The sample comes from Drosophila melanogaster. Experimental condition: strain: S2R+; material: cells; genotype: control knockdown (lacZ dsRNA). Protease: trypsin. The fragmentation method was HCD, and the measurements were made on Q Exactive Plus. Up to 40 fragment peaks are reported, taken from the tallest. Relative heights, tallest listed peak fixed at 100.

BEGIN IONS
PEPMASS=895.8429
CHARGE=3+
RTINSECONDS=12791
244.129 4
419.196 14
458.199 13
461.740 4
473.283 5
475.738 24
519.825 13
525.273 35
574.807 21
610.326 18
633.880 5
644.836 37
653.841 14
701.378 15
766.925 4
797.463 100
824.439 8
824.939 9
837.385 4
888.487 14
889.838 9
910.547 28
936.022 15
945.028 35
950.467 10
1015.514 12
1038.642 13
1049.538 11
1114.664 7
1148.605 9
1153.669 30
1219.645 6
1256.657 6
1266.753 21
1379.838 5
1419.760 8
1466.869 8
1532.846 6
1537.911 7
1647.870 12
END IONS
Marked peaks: y5 = 473.283, y8 = 797.463, y9 = 910.547, y10 = 1038.642, y10++ = 519.825, y11 = 1153.669, y12 = 1266.753, y12++ = 633.880, y13 = 1379.838, y14 = 1466.869, y15 = 1537.911, y21++ = 1114.664, b4 = 458.199, b7 = 837.385, b7++ = 419.196, b8 = 950.467, b8++ = 475.738, b9 = 1049.538, b9++ = 525.273, b10 = 1148.605, b10++ = 574.807, b11 = 1219.645, b11++ = 610.326, b12++ = 653.841, b13 = 1419.760, b14 = 1532.846, b14++ = 766.925, b15 = 1647.870, b15++ = 824.439, b16++ = 888.487, b17++ = 945.028, b12-H2O++ = 644.836, b13-H2O++ = 701.378, b17-H2O++ = 936.022, prec-H2O+++ = 889.838, internal-DK = 244.129, b15++ M+1 = 824.939
Matches:
* ARDDHELIVVASLIDKLPNLGGLAR | confident
Elemental formula: C118H201N35O36; Monoisotopic mass: 2684.4973 Da; Error: +3.5 ppm; Intensity explained: 96%; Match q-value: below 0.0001; Protein match: LP02352p (Dmel\CG18596, Q9VD22); Residues: 980-1004; Precursor neutral mass: 2684.507 Da; Order taken from the database: A1-D4, H5-L7, P18-L20, G21-R25